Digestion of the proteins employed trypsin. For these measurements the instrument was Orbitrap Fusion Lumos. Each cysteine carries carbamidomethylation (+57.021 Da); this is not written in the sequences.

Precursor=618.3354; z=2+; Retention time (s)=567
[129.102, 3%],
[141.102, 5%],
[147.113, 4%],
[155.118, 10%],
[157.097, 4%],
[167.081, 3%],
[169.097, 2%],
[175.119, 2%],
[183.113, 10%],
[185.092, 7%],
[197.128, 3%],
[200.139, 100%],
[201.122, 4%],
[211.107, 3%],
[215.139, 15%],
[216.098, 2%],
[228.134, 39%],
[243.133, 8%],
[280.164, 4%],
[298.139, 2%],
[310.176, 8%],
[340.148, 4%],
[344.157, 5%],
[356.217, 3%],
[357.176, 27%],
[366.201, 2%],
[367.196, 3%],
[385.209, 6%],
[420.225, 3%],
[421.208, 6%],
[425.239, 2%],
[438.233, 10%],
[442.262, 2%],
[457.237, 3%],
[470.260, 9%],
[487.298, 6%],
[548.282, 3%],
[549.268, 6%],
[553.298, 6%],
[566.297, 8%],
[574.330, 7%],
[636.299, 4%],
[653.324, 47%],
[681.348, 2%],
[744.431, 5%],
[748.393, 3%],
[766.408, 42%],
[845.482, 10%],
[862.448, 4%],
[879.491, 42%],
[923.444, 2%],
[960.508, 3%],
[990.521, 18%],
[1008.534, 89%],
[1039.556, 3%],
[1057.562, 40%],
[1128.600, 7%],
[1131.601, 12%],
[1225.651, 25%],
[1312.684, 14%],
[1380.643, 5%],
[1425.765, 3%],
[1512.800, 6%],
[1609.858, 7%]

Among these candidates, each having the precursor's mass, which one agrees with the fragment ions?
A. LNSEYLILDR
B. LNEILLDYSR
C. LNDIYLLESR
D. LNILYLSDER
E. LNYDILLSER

Option: B; peptide: LNEILLDYSR. Matches (b and y ions) = 3 for A, 8 for B, 4 for C, 3 for D and 4 for E.

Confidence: 0.99
Interpreted peaks: y1+ (175.119); y5+ (653.324); y6+ (766.408); y7+ (879.491); y8+ (1008.534); b2+ (228.134); b3+ (357.176); b4+ (470.260); y5-NH3+ (636.299); y6-H2O+ (748.393); y8-H2O+ (990.521); b2-NH3+ (211.107); b3-NH3+ (340.148); a2+ (200.139); a4+ (442.262); int EI-CO (215.139); int EI (243.133); int EIL (356.217)